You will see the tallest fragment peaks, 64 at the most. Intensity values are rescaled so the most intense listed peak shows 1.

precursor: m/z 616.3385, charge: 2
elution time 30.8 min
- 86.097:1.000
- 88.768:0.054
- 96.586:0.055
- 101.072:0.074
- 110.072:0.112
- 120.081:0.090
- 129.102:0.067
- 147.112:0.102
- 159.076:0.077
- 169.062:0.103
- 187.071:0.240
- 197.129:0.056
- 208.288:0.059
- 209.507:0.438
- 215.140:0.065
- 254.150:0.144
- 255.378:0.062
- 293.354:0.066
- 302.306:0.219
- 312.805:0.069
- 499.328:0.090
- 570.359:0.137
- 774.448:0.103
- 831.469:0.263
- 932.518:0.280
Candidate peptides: {"EGITGGFAGPVVK": 0.99}
Mods: none
Calculated mass: 1230.6608 Da
Mass error: +1.3 ppm
Intensity explained: 70%
Bond coverage: 7 of 12
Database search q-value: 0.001
Measured neutral mass: 1230.662 Da
Residues whose order the peaks leave open: E1-G2, G6-F7, G9-V12
What each peak is: 86.097 (immonium L/I) | 932.518 (y10) | 831.469 (y9) | 187.071 (b2) | 254.150 (int. GPV) | 570.359 (y6) | 169.062 (b2-H2O) | 774.448 (y8) | 147.112 (y1) | 120.081 (immonium F) | 499.328 (y5) | 159.076 (a2) | 129.102 (y1-H2O) | 215.140 (int. IT) | 197.129 (int. PV)

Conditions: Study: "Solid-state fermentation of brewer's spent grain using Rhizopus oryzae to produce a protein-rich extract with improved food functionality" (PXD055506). The study's record names Hordeum vulgare and Rhizopus arrhizus. Sample details: treatment: solid-state fermentation with Rhizopus oryzae; material: brewer's spent grain. The protein sample was treated with trypsin for digestion. MS2 spectra: HCD, acquired on Q Exactive HF.